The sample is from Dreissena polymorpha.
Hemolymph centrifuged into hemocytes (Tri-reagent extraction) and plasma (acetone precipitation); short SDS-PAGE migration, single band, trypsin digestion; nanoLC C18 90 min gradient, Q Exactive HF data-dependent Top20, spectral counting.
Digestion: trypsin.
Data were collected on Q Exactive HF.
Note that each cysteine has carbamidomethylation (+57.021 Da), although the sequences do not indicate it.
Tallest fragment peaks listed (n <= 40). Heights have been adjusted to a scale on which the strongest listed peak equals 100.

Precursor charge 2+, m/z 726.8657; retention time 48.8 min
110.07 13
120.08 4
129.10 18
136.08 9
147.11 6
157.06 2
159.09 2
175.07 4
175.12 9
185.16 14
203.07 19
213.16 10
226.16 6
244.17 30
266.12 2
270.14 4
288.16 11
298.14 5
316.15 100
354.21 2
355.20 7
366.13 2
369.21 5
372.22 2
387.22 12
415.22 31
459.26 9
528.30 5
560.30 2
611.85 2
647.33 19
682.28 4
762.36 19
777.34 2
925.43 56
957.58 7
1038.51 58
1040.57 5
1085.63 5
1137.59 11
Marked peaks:
147.11,y1 +K
244.17,y2 +P
372.22,y3 +Q
459.26,y4 +S
560.30,y5 +T
647.33,y6 +S
762.36,y7 +D
925.43,y8 +Y
1038.51,y9 +I
1137.59,y10 +V
203.07,b2 +SD
316.15,b3 +L
415.22,b4 +V
528.30,b5 +I
129.10,y1-H2O
226.16,y2-H2O
354.21,y3-H2O
355.20,y3-NH3
298.14,b3-H2O
175.07,a2
288.16,a3
387.22,a4
185.16,int(LV-CO)
213.16,int(LV)
366.13,int(YDS)
136.08,immonium Y
Best match: SDLVIYDSTSQPK, firm, 99%
PTMs: none
Molecular formula: C63H101N15O24
Monoisotopic mass: 1451.7144 Da
Intensity explained: 87%
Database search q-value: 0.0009
Observed mass: 1451.717 Da
Termini: one end was not made by the enzyme